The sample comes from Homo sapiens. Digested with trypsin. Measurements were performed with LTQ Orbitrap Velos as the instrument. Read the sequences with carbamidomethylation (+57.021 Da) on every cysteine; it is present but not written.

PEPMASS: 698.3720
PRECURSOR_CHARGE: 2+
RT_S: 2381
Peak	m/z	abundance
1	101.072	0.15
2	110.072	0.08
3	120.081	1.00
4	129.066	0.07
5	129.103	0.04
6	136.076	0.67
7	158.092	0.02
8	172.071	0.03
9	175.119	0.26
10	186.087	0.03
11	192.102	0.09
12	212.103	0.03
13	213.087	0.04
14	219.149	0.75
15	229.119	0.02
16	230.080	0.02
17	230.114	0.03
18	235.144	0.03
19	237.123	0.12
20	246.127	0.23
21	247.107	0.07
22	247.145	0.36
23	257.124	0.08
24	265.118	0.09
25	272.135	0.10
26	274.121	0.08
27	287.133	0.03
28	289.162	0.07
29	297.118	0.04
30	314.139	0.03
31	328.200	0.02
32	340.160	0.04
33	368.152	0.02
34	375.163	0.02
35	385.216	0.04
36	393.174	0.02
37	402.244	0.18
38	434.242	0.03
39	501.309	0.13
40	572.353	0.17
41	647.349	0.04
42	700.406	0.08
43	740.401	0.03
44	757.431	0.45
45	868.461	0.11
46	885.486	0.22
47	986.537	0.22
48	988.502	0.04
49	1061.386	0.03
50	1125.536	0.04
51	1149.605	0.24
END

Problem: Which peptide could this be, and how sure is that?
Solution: FVYTQGQAVLNR, probability 99%

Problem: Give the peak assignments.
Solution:
immonium F	120.08
a2	219.15
immonium Y	136.08
y7	757.43
b2	247.15
y1	175.12
y10	1149.61
y9	986.54
y8	885.49
y3	402.24
y5	572.35
immonium Q	101.07
y4	501.31
internal YT-CO	237.12
y8-NH3	868.46
y2-NH3	272.14
internal YT	265.12
internal GQA	257.12
y6	700.41
y2	289.16
internal YT-H2O	247.11
y3-NH3	385.22
internal TQG	287.13
internal QG	186.09
y7-NH3	740.40
internal TQ-H2O	212.10
internal TQ	230.11
internal YTQ-H2O	375.16
y1-NH3	158.09
internal YTQ	393.17

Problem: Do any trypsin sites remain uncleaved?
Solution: Zero missed sites.

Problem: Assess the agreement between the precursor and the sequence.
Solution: The expected m/z is 698.3726, making the error -0.9 ppm.

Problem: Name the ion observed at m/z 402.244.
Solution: The annotation at m/z 402.244 is y3, which stands for the last 3 residues (LNR), charge 1+.